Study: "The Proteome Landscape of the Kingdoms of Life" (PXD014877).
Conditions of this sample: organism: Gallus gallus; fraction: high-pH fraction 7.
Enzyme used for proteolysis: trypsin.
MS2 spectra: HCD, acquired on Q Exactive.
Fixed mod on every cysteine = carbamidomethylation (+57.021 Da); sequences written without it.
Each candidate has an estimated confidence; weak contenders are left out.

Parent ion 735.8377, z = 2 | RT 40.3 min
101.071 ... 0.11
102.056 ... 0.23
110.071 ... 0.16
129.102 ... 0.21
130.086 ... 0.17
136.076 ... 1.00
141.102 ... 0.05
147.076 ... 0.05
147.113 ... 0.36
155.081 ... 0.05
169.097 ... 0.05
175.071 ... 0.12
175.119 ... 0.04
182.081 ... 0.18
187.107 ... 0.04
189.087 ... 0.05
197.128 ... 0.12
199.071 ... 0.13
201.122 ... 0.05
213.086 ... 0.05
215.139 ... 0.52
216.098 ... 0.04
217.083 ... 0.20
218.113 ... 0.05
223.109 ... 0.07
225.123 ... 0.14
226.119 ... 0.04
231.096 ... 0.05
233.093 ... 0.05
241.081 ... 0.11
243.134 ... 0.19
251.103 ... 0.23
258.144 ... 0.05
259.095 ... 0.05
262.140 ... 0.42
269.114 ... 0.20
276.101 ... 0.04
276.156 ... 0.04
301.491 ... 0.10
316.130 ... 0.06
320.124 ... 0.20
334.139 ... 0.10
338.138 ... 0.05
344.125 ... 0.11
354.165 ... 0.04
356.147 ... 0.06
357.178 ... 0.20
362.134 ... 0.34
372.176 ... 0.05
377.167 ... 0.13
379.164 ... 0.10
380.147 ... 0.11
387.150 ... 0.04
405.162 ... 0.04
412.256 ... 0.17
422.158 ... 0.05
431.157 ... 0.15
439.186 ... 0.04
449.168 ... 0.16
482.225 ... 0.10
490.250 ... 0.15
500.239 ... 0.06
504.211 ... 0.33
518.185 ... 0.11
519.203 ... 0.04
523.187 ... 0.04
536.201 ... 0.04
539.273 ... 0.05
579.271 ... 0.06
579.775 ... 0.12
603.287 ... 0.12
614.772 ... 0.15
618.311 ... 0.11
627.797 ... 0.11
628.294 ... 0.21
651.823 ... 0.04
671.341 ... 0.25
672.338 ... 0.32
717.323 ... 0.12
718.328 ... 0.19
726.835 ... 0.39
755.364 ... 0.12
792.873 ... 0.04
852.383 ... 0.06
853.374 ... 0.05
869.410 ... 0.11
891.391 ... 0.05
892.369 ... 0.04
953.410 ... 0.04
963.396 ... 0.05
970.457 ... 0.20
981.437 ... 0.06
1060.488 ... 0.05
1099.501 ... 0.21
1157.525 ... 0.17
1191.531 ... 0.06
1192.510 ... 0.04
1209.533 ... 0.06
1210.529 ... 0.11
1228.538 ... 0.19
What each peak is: 101.071 imm(Q); 102.056 a1; 110.071 imm(H); 129.102 y1-H2O; 130.086 y1-NH3; 147.113 y1; 215.139 a2; 225.123 b2-H2O; 243.134 b2; 262.140 y2; 354.165 b3-H2O; 357.178 internal QLD; 372.176 b3; 377.167 y3; 490.250 y4; 614.772 y10^2; 618.311 y5; 726.835 p-H2O^2; 755.364 y6; 852.383 y7-NH3; 853.374 b7; 869.410 y7; 970.457 y8; 981.437 b8; 1099.501 y9; 1191.531 b10-H2O; 1192.510 b10-NH3; 1209.533 b10; 1210.529 y10-H2O; 1228.538 y10
Rank 1: ELEETNHQLDDK
Confidence: 99%
Also possible: n/a
Modified residues: none
Elemental formula: C60H95N17O26
Calculated mass: 1469.6634 Da
Matched intensity: 39%
Protein: Transport and Golgi organization protein 1 homolog (MIA3, A0A8V0YZN6)
Location: 1351-1362